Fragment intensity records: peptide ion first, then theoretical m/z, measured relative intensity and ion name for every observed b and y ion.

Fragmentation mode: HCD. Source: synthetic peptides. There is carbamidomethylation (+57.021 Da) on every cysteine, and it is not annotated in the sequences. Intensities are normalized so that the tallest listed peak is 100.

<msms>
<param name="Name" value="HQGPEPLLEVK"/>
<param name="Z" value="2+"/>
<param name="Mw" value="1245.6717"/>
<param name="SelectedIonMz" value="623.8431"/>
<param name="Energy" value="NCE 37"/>
<mass>1100.573 1001.505 981.562 924.540 872.462 827.487 759.378 698.445 601.392 549.242 488.308 375.224 323.651 323.146 266.125 246.181 147.113</mass>
<y>6 47 74 19 32 4 80 98 5 57 33 15 27 7 100 81 76</y>
<assignment>"b10" "b9" "y9" "y8" "b8" "y7" "b7" "y6" "y5" "b5" "y4" "y3" "b6^2" "b3" "b2" "y2" "y1"</assignment>
</msms>

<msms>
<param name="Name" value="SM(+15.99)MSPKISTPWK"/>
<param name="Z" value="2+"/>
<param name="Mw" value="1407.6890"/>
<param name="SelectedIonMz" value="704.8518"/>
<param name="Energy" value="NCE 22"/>
<mass>1262.591 1174.629 1043.588 979.459 956.556 791.379 731.409 661.336 618.325 587.818 531.293 453.147 430.245 366.115 235.075 147.113</mass>
<y>45 45 46 44 100 27 18 30 39 30 16 56 87 19 75 62</y>
<assignment>"b11" "y10" "y9" "b9" "y8" "b7" "y6" "y11^2" "y5" "y10^2" "y4" "b4" "y3" "b3" "b2" "y1"</assignment>
</msms>

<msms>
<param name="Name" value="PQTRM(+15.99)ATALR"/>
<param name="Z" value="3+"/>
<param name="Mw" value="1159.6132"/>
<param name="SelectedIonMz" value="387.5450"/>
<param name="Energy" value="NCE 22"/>
<mass>532.287 531.325 493.758 468.258 460.288 417.734 401.697 359.240 351.174 315.655 288.203 242.137 226.119 175.119</mass>
<y>100 3 3 77 6 4 3 8 4 4 3 4 15 7</y>
<assignment>"y9^2" "y5" "b9^2" "y8^2" "y4" "y7^2" "b7^2" "y3" "b6^2" "b5^2" "y2" "b4^2" "b2" "y1"</assignment>
</msms>

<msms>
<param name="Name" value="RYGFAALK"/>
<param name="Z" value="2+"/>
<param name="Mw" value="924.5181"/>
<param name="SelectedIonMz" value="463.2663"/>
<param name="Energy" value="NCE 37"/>
<mass>779.420 769.424 666.336 606.361 595.299 549.340 524.262 402.271 390.214 377.193 333.672 331.234 320.172 298.153 262.634 260.197 147.113</mass>
<y>11 1 100 1 72 1 25 1 1 5 1 3 1 2 1 17 64</y>
<assignment>"b7" "y7" "b6" "y6" "b5" "y5" "b4" "y4" "b7^2" "b3" "b6^2" "y3" "b2" "b5^2" "b4^2" "y2" "y1"</assignment>
</msms>

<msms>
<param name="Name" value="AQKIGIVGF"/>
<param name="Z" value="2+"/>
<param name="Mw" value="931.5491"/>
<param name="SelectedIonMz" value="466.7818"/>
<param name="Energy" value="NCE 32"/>
<mass>861.519 767.477 733.461 710.456 611.388 605.366 498.303 492.282 441.282 431.263 328.198 322.176 223.108 200.103 166.086</mass>
<y>2 6 47 13 28 3 15 2 12 1 7 14 100 25 100</y>
<assignment>"y8" "b8" "y7" "b7" "b6" "y6" "b5" "y5" "b4" "y8^2" "b3" "y3" "y2" "b2" "y1"</assignment>
</msms>

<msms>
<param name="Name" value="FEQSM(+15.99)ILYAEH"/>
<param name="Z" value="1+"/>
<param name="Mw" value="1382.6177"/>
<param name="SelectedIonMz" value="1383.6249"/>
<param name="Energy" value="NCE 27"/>
<mass>1228.555 1107.514 1099.513 1028.476 865.412 752.328 745.388 639.244 632.304 519.220 356.156 156.077</mass>
<y>43 13 40 36 32 52 30 18 92 100 27 20</y>
<assignment>"b10" "y9" "b9" "b8" "b7" "b6" "y6" "b5" "y5" "y4" "y3" "y1"</assignment>
</msms>

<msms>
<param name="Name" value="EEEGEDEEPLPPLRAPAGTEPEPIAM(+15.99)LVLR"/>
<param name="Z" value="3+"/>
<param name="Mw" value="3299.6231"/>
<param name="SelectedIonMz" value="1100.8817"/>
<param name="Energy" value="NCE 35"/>
<mass>1609.862 1457.255 1441.772 1364.223 1306.709 1283.703 1242.188 1177.667 1157.448 1154.660 1072.598 1057.607 1024.072 975.546 947.311 928.565 919.004 818.269 718.428 689.226 647.391 577.834 574.199 500.355 464.786 445.157 388.135 387.271 288.203 259.092 175.119</mass>
<y>3 6 4 7 5 4 10 66 3 37 100 2 15 3 7 33 5 12 13 16 3 7 8 7 21 5 11 4 5 32 22</y>
<assignment>"y15" "y27^2" "y13" "y25^2" "y24^2" "y11" "y23^2" "y22^2" "b10" "y10" "y20^2" "y9" "y19^2" "y18^2" "b8" "y8" "y17^2" "b7" "y6" "b6" "y5" "y10^2" "b5" "y4" "y8^2" "b4" "b3" "y3" "y2" "b2" "y1"</assignment>
</msms>